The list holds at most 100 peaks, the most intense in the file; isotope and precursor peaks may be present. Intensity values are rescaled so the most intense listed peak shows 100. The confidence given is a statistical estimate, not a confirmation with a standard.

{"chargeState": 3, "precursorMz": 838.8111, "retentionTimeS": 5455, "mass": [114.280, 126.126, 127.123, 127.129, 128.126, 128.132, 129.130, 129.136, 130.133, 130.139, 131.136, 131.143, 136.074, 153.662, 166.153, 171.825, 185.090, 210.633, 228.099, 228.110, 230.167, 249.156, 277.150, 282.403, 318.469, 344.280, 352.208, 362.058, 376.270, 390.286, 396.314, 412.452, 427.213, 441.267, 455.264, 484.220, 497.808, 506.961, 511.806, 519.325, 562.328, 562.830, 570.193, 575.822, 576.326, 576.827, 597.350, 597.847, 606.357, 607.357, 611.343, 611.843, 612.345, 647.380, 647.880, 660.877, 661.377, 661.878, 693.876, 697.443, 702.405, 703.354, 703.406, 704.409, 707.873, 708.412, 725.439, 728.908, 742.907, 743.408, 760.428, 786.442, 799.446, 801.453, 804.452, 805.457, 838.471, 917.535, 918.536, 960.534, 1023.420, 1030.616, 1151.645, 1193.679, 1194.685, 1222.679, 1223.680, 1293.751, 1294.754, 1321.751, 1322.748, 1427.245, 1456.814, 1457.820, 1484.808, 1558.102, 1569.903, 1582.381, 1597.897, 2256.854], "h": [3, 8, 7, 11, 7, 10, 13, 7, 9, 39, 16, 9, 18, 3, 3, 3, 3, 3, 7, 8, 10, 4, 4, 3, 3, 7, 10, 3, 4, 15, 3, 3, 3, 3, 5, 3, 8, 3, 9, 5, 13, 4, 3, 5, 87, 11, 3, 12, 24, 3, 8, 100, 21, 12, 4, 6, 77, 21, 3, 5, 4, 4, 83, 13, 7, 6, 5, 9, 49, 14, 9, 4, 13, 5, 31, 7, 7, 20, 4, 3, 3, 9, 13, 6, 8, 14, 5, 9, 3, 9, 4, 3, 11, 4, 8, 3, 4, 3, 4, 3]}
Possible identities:
- (+229.16)-REPIPSLEAIYLLSPTEK(+229.16) (0.90)
Modifications: a TMT 6/10/11-plex tag on the N-terminus and a TMT 6/10/11-plex tag on K18
Mass error: -15.7 ppm
Intensity explained: 53%
Bonds covered: 8 of 17
From protein: Syntaxin-binding protein 2 (Stxbp2, Q64324)
Protein positions: 65-82
Taxon: Mus musculus
Fragment ions:
* 126.13 = tag reporter
* 127.12 = tag reporter
* 127.13 = tag reporter
* 128.13 = tag reporter
* 128.13 = tag reporter
* 129.13 = tag reporter
* 129.14 = tag reporter
* 130.13 = tag reporter
* 130.14 = tag reporter
* 131.14 = tag reporter
* 131.14 = tag reporter
* 136.07 = immonium Y
* 185.09 = internal PS
* 230.17 = intact tag
* 249.16 = internal IY-28
* 277.15 = internal IY
* 352.21 = y4(2+)
* 376.27 = y1
* 427.21 = internal PSLE
* 455.26 = b6(2+)
* 511.81 = b7(2+)
* 576.33 = b8(2+)
* 576.83 = b8(2+)+i
* 606.36 = y3
* 607.36 = y3+i
* 611.84 = b9(2+)
* 612.35 = b9(2+)+i
* 697.44 = a4
* 703.41 = y4
* 704.41 = y4+i
* 708.41 = b4-17
* 725.44 = b4
* 1151.65 = b8
* 1194.69 = a9
* 1222.68 = b9
* 1223.68 = b9+i

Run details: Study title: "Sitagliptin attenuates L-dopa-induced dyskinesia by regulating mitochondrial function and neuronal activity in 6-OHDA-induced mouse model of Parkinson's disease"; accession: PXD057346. The biological source of the sample is Mus musculus. The sample: run type: fraction series; material: striatum; mixed conditions: vehicle + L-dopa and sitagliptin + L-dopa; fraction: fraction 09. Digestion enzyme: trypsin. How were the spectra acquired? On Orbitrap Exploris 240, using HCD.